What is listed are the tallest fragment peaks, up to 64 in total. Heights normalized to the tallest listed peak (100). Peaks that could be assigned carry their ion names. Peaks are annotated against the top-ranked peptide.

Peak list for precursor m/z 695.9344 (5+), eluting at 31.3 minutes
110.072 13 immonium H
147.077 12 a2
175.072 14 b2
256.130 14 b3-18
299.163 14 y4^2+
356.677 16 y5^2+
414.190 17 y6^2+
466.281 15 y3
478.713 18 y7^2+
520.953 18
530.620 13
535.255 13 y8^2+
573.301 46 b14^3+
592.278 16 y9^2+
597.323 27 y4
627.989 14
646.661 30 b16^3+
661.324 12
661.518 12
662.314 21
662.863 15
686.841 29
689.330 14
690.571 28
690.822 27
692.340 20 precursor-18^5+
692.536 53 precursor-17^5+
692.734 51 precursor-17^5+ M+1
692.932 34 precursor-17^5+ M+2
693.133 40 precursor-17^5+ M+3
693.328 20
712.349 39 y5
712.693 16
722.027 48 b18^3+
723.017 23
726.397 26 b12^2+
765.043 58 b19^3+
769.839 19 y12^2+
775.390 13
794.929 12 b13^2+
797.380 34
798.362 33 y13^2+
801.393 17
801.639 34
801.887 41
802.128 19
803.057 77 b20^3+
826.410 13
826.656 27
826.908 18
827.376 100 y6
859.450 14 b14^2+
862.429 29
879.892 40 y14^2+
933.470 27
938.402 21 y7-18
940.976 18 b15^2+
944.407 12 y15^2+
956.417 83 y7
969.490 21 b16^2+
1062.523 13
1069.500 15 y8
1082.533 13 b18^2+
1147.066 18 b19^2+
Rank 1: SSVWKRETIVHQHEYGPEENLEDDMYRK
Conf.: very strong
Formula: C151H227N43O50S
Theoretical neutral mass: 3474.6263 Da
Matched intensity: 67%
Bond coverage: 14 of 27
Precursor neutral mass: 3474.636 Da
Residues the ladder does not order: V3-Q12, P17-E18, Y26-K28

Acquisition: Sampled organism(s): Homo sapiens. Digestion was done with trypsin. How were the ions fragmented? By HCD.